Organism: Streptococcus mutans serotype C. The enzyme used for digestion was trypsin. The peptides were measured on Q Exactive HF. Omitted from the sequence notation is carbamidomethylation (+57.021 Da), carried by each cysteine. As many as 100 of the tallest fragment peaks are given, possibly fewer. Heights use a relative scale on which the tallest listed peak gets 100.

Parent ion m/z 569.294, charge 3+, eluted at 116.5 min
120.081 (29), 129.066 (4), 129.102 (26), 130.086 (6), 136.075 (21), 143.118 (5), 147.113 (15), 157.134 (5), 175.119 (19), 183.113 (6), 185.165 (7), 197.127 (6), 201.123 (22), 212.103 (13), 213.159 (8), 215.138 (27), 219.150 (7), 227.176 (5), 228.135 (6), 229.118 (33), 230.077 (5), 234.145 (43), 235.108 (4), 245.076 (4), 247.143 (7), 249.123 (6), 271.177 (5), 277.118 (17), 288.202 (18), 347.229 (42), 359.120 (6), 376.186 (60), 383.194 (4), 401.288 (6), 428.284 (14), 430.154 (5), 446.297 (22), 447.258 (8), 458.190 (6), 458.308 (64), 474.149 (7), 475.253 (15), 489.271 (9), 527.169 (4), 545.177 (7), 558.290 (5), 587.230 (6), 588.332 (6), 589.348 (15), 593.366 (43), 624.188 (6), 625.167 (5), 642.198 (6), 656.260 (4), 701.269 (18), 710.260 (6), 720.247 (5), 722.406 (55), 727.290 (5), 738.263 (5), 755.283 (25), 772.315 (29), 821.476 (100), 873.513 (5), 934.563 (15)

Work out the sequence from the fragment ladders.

Precursor neutral mass is 1704.860 Da (m/z 569.294, charge state 3+).

y series, C-terminal residue first, counted from water plus a proton (19.018):
y1 147.113: +128.095 = K
y2 234.145: +87.032 = S
y3 347.229: +113.084 = L/I
y4 446.297: +99.068 = V
y5 593.366: +147.069 = F
y6 722.406: +129.040 = E
y7 821.476: +99.070 = V
y8 934.563: +113.087 = L/I
From the final y ion to the whole peptide (MH+): 771.30 = an open gap

Beginning at a proton (1.007), read the b ions from the N-terminus:
b2 228.135: +227.128 = a gap that fits A + R, or L/I + N, or Q + V (order open)
b4 458.190: +230.055 = a mass that would fit D + D
b5 587.230: +129.040 = E
b6 701.269: +114.039 = N
b7 772.315: +71.046 = A

What the steps support is <gap 227.128><gap 230.055>ENALVEFVLSK; they leave the rest open. Read L as L or I.

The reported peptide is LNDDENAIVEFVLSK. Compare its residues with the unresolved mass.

227.128 = LN (calculated 227.127)
230.055 = DD (calculated 230.054)
The peptide's calculated mass is 1704.857 Da.

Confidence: confident, 99%
Annotated peaks: 120.081 (immonium F), 129.102 (y1-H2O), 130.086 (y1-NH3), 147.113 (y1), 183.113 (int LS-H2O), 185.165 (int IV-CO), 201.123 (int LS), 213.159 (int IV), 215.138 (y4-NH3^2), 219.150 (int FV-CO), 228.135 (b2), 229.118 (int VE), 230.077 (int ND), 234.145 (y2), 245.076 (int DE), 247.143 (int FV), 249.123 (int EF-CO), 277.118 (int EF), 347.229 (y3), 359.120 (int DEN), 376.186 (int VEF), 428.284 (y4-H2O), 430.154 (int DENA), 446.297 (y4), 447.258 (int FVLS), 458.190 (b4), 474.149 (int NDDE), 475.253 (int VEFV), 489.271 (int IVEF), 587.230 (b5), 593.366 (y5), 701.269 (b6), 722.406 (y6), 755.283 (b7-NH3), 772.315 (b7), 821.476 (y7), 934.563 (y8)